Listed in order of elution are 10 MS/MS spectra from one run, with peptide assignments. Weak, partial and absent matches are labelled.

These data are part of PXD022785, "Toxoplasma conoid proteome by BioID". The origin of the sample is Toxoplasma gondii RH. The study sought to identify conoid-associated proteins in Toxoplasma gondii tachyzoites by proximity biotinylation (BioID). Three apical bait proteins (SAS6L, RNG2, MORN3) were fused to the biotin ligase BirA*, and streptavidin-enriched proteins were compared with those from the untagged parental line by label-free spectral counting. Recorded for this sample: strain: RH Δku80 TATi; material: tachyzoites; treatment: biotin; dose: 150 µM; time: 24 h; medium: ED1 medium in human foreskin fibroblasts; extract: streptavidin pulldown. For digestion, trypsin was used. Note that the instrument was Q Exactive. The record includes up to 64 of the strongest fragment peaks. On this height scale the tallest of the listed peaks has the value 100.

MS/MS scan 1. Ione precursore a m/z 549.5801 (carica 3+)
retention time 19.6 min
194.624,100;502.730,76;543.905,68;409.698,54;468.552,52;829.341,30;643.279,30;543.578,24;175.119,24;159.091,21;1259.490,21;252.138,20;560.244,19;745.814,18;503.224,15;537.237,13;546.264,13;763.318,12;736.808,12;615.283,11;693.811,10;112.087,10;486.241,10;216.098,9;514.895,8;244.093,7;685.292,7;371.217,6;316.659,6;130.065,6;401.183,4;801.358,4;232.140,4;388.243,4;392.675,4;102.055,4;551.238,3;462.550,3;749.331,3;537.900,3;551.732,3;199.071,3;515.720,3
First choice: NEQRN(deam)GEWEDGRR, confident
Formula: C65H99N25O26; Error: -0.5 ppm; Measured neutral mass: 1645.718 Da; Order not fixed by the main ion series: N1-E2, Q3-R4, G6-E7, G11-R12
Assigned peaks:
102.055  imm E
112.087  imm R-NH3
159.091  imm W
175.119  y1
194.624  y3(2+)
216.098  a2
244.093  b2
252.138  y4(2+)
316.659  y5(2+)
371.217  y3-NH3
388.243  y3
401.183  y6-NH3(2+)
409.698  y6(2+)
468.552  y11(3+)
486.241  y4-NH3
502.730  y8(2+)
543.578  parent-H2O(3+)
543.905  parent-NH3(3+)
551.238  y9-H2O(2+)
551.732  y9-NH3(2+)
560.244  y9(2+)
615.283  y5-NH3
643.279  b5
693.811  y11-NH3(2+)
736.808  b12(2+)
801.358  y6-NH3
829.341  b7
1259.490  b10

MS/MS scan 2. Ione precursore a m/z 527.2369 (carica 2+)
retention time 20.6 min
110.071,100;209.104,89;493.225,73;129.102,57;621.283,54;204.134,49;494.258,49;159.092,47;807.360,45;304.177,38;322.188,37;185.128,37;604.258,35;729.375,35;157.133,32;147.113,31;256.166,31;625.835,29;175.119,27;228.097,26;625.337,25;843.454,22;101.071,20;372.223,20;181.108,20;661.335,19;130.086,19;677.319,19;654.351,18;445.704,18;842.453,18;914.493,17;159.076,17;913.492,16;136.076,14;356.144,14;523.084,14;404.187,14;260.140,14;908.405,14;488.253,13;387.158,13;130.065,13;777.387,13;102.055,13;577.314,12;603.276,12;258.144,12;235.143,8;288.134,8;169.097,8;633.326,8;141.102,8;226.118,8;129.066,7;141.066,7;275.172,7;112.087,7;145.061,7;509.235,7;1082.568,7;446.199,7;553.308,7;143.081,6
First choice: GSTWQSSDGK via the M+1 peak, confident
Formula: C43H65N13O18; Measured neutral mass: 1052.459 Da (M+1 peak); Order not fixed by the main ion series: G1-S2, S6-D8
Assigned peaks:
101.071  imm Q
129.102  y1-H2O
130.086  y1-NH3
145.061  b2
147.113  y1
159.092  imm W
204.134  y2
228.097  b3-H2O
404.187  y7(2+)
445.704  y8-H2O(2+)
446.199  y8-NH3(2+)
493.225  y5
603.276  y6-H2O
604.258  y6-NH3
621.283  y6
807.360  y7
908.405  y8

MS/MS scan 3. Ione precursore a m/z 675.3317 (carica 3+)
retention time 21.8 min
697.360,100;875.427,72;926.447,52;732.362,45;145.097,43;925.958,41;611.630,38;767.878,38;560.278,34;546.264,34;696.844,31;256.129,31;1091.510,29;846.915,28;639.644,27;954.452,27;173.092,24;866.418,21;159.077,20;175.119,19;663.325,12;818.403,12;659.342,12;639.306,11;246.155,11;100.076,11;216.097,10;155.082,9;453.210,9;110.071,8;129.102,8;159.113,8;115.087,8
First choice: ATTGGTAATTVHEQPPQEAR via the M+1 peak, confident
Formula: C83H135N27O32; Measured neutral mass: 2022.973 Da (M+1 peak); Order not fixed by the main ion series: A1-T2, T9-V11, E13-Q14, P15-E18
Assigned peaks:
110.071  imm H
145.097  a2
155.082  b2-H2O
159.077  int. TG
173.092  b2
175.119  y1
216.097  int. TGG
246.155  y2
256.129  b3-H2O
546.264  y9(2+)
696.844  y12(2+)
697.360  y6
767.878  y14(2+)
818.403  y15(2+)
846.915  y16(2+)
866.418  y17-H2O(2+)
875.427  y17(2+)
925.958  y18(2+)
954.452  y8
1091.510  y9

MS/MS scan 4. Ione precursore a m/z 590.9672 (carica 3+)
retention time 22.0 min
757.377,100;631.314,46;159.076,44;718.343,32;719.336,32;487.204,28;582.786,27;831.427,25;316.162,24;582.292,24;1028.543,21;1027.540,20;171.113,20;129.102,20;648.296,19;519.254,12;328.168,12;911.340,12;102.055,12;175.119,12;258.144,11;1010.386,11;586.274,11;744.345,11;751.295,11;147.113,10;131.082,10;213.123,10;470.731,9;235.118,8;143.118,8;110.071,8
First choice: SAVPHDHPVLSPSGTNR, fairly confident
Formula: C75H119N25O25; Error: -0.6 ppm; Measured neutral mass: 1769.880 Da; Order not fixed by the main ion series: S1-A2, P4-H7, P8-V9, P12-N16
Assigned peaks:
110.071  imm H
131.082  a2
143.118  int. AV-CO
159.076  b2
171.113  int. AV
175.119  y1
235.118  int. PH
258.144  b3
316.162  y6(2+)
470.731  b9(2+)
487.204  int. PHDH
631.314  y6
718.343  y7
744.345  b7
757.377  y14(2+)
831.427  y8
1027.540  y10
1028.543  y10 isotope

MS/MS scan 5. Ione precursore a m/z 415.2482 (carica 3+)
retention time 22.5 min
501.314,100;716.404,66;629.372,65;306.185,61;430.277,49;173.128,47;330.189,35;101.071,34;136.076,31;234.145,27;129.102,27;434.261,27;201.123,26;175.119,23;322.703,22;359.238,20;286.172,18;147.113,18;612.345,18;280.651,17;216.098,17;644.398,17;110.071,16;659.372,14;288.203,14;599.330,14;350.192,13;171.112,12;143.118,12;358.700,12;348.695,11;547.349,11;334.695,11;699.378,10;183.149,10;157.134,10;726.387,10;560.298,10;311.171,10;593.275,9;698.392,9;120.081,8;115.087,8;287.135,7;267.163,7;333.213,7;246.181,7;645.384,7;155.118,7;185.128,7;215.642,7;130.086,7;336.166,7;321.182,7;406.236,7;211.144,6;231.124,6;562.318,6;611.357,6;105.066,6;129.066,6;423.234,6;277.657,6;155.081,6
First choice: KHIGYPLTVSK via the M+1 peak, fairly confident
Formula: C58H95N15O15; Measured neutral mass: 1242.723 Da (M+1 peak); Order not fixed by the main ion series: K1-Y5
Assigned peaks:
110.071  imm H
129.102  y1-H2O
130.086  y1-NH3
136.076  imm Y
147.113  y1
234.145  y2
322.703  y6(2+)
333.213  y3
348.695  b6(2+)
434.261  y4
547.349  y5
599.330  b5
644.398  y6

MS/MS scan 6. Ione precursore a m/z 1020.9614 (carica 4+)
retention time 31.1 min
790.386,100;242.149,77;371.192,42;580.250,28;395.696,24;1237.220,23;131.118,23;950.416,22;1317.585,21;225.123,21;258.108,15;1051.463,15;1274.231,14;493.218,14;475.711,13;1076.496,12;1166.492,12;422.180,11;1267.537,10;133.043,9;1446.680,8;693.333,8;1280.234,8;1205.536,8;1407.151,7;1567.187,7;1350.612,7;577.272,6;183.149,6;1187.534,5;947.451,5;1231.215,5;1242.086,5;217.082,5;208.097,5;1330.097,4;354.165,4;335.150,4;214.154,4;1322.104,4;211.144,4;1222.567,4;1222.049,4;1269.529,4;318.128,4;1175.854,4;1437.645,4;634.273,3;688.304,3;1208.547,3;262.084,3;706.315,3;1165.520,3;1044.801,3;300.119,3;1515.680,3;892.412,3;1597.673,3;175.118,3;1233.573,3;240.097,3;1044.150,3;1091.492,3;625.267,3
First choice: IQEPSPSAHPSLSDPGIC(cam)GHQSTVC(cam)GLTDTC(cam)PLSASC(cam)R via the M+1 peak, confident
Formula: C166H267N51O61S4; Measured neutral mass: 4079.816 Da (M+1 peak); Order not fixed by the main ion series: I1-Q2, P4-S5, P6-H9, P10-D14, P15-V24
Assigned peaks:
133.043  imm C(cam)
175.118  y1
183.149  int. PL-CO
211.144  int. PL
214.154  a2
217.082  int. TD
225.123  b2-NH3
240.097  int. QE-H2O
242.149  b2
258.108  int. QE
262.084  int. TC(cam)
300.119  int. SDP
318.128  int. TDT
335.150  y2
354.165  b3-NH3
371.192  b3
395.696  y7(2+)
422.180  y3
475.711  y8(2+)
493.218  y4
577.272  int. PSPSAH
580.250  y5
625.267  y11-H2O(2+)
634.273  y11(2+)
693.333  y6
790.386  y7
947.451  b9
950.416  y8
1044.150  b30(3+)
1051.463  y9
1166.492  y10
1175.854  y33(3+)
1233.573  b24-NH3(2+)
1237.220  y35(3+)
1242.086  b24(2+)
1267.537  y11
1280.234  y36(3+)
1317.585  y24(2+)
1322.104  b25(2+)
1350.612  b26(2+)
1407.151  b27(2+)
1437.645  y13
1446.680  b14
1567.187  y29(2+)
1597.673  y14

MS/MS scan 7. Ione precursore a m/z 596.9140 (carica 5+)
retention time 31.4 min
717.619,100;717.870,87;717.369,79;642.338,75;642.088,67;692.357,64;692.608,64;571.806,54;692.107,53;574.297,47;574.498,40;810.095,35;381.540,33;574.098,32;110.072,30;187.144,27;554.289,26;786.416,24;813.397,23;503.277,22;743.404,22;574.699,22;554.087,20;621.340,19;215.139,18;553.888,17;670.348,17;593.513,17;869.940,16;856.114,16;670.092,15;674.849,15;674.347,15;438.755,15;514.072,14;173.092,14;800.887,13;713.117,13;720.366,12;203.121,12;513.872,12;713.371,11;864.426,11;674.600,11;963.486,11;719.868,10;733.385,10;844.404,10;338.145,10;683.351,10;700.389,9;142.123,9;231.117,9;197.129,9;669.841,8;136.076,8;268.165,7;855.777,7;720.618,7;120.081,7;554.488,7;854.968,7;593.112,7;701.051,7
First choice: ITAEHAEESFRPTVGLVHELTFRPSR via the M+1 peak, fairly confident
Formula: C132H207N39O40; Measured neutral mass: 2979.534 Da (M+1 peak); Order not fixed by the main ion series: A3-E4, S9-G15, L20-R26
Assigned peaks:
110.072  imm H
120.081  imm F
187.144  a2
197.129  b2-H2O
215.139  b2
268.165  b3-H2O
338.145  int. AEH
381.540  y9(3+)
438.755  y7(2+)
503.277  y8(2+)
553.888  y24(5+)
554.087  y24(5+) isotope
554.289  y24(5+) 2nd isotope
554.488  y24(5+) 3rd isotope
571.806  y9(2+)
574.098  y25(5+)
574.297  y25(5+) isotope
574.498  y25(5+) 2nd isotope
574.699  y25(5+) 3rd isotope
593.112  parent-H2O(5+)
621.340  y10(2+)
700.389  y18(3+)
743.404  y19(3+)
786.416  y20(3+)
810.095  y21(3+)
813.397  b15(2+)
855.777  y22(3+)
856.114  y22(3+) isotope
869.940  b16(2+)

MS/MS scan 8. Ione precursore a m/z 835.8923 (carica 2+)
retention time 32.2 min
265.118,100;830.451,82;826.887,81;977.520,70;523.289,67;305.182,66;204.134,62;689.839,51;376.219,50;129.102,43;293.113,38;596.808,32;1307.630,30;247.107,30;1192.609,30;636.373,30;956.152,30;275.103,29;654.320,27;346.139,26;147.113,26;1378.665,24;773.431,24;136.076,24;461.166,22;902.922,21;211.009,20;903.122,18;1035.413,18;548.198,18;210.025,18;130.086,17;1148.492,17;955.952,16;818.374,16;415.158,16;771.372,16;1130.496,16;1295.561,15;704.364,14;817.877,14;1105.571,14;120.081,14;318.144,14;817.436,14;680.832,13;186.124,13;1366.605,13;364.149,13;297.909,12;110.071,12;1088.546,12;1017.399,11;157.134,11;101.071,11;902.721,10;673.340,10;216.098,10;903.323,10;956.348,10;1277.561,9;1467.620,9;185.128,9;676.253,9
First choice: EYADSQFGHIFATGK, confident
Formula: C76H107N19O24; Error: -2.1 ppm; Measured neutral mass: 1669.770 Da; Order not fixed by the main ion series: none
Assigned peaks:
101.071  imm Q
110.071  imm H
120.081  imm F
129.102  y1-H2O
130.086  y1-NH3
136.076  imm Y
147.113  y1
186.124  y2-H2O
204.134  y2
216.098  int. SQ
265.118  a2
275.103  b2-H2O
293.113  b2
305.182  y3
346.139  b3-H2O
364.149  b3
376.219  y4
461.166  b4-H2O
523.289  y5
548.198  b5-H2O
596.808  y11(2+)
636.373  y6
654.320  y12(2+)
676.253  b6-H2O
680.832  y13-H2O(2+)
689.839  y13(2+)
771.372  y14(2+)
773.431  y7
826.887  parent-H2O(2+)
830.451  y8
977.520  y9
1017.399  b9-H2O
1035.413  b9
1088.546  y10-NH3
1105.571  y10
1130.496  b10-H2O
1148.492  b10
1192.609  y11
1277.561  b11-H2O
1295.561  b11
1307.630  y12
1366.605  b12
1378.665  y13

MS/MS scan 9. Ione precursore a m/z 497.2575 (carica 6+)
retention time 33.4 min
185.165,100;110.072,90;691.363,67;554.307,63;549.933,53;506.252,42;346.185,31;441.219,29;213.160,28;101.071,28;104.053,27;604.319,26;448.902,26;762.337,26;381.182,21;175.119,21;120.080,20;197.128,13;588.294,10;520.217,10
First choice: LVQN(deam)GVHIEVQIMGDHFGNVVHLHER, leaning / LVQNGVHIEVQIMGDHFGNVVHLHER via the M+1 peak, doubtful
Measured neutral mass: 2977.501 Da
Assigned peaks (first sequence):
101.071  imm Q
104.053  imm M
110.072  imm H
120.080  imm F
175.119  y1
185.165  a2
213.160  b2
346.185  y5(2+)
441.219  y3
448.902  y11(3+)
506.252  y13(3+)
549.933  y14(3+)
554.307  y4
604.319  y10(2+)
691.363  y5

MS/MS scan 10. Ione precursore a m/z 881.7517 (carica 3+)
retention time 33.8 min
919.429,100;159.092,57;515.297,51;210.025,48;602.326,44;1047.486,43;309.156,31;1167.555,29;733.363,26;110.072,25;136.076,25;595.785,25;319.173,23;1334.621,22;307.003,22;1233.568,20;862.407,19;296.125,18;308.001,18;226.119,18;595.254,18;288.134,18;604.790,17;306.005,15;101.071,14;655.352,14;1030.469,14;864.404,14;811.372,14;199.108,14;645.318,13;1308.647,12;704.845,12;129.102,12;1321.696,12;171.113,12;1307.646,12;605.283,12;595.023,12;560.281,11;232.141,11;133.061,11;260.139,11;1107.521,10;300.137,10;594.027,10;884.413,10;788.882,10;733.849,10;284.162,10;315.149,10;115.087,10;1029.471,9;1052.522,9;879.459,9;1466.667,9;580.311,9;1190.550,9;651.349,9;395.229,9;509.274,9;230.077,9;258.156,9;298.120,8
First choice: TPPVGGAAC(cam)APQTVTWQGEMSPVSGR via the M+2 peak, confident
Formula: C112H177N33O37S2; Measured neutral mass: 2642.233 Da (M+2 peak); Order not fixed by the main ion series: T1-P2, P3-V4, A10-Q12, T13-V14, P22-V23, G25-R26
Assigned peaks:
101.071  imm Q
159.092  imm W
171.113  a2
199.108  b2
226.119  int. PQ
232.141  y2
260.139  int. TW-CO
284.162  int. SPV
288.134  int. TW
319.173  y3
395.229  b4
509.274  b6
515.297  y5
580.311  b7
602.326  y6
651.349  b8
733.363  y7
811.372  b9
862.407  y8
864.404  b10-H2O
919.429  y9
1029.471  y10-H2O
1030.469  y10-NH3
1047.486  y10
1107.521  b12
1190.550  b13-H2O
1233.568  y11
1307.646  b14
1308.647  b14 isotope
1334.621  y12